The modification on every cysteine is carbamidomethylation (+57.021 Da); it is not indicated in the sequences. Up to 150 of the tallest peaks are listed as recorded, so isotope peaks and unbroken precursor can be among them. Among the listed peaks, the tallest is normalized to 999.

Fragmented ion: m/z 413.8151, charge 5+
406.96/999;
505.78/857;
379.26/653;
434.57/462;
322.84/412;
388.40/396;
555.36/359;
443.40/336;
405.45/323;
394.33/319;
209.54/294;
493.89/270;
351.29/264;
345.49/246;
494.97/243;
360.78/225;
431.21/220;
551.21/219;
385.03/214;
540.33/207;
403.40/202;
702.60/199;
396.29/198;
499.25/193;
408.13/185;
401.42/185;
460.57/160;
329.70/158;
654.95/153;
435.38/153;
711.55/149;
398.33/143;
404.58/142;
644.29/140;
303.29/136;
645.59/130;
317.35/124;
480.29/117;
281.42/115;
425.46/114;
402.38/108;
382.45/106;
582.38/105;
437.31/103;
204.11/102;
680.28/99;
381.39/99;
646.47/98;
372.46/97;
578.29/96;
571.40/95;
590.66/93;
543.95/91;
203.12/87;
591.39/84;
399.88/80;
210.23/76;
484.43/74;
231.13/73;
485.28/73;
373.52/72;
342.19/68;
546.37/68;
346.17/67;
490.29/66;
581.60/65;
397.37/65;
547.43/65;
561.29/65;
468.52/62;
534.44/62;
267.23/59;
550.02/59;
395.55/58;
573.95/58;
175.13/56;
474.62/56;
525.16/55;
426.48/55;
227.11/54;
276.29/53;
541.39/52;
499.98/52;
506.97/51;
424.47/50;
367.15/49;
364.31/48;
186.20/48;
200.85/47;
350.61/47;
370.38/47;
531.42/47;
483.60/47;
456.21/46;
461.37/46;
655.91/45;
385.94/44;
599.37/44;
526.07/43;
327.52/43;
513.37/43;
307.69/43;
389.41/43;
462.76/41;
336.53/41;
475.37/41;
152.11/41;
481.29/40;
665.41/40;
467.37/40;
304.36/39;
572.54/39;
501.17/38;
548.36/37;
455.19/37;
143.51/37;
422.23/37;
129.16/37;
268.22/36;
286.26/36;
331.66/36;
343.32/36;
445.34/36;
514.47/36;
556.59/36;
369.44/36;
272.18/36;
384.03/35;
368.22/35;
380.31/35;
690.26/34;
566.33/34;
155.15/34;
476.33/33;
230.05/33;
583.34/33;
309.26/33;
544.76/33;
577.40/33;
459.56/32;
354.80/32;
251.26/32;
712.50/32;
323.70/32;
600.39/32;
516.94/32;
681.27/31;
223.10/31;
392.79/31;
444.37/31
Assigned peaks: 175.13: y1, 303.29: y2, 644.29: y5, 379.26: y6^2+, 443.40: y7^2+, 493.89: y8^2+, 346.17: b3, 394.33: b10^3+, 654.95: b11^2+, 711.55: b12^2+, 322.84: y5^2+ or b8^3+, 540.33: b9^2+ or y13^3+
Ranked matches:
1. AHHTDKFELTQLPEDKR 99%
Mass error: +0.1 ppm; Explained intensity: 18%; Backbone bonds with an ion: 7 of 16; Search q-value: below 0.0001; Taxon: Magallana gigas; Precursor neutral mass: 2064.039 Da; Residues whose order the peaks leave open: A1-H3, T4-L9, P13-D15

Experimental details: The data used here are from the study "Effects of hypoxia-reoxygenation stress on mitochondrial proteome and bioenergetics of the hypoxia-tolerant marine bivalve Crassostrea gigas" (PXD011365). Organism of origin: Magallana gigas. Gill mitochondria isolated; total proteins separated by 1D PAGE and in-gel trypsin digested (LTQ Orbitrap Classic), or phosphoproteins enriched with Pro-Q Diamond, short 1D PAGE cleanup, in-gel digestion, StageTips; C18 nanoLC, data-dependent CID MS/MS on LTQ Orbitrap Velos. The sample: material: gill mitochondria; extract: phosphoprotein-enriched mitochondrial proteins. Proteolysis: trypsin. Expect fragment mass errors of up to 0.5 m/z.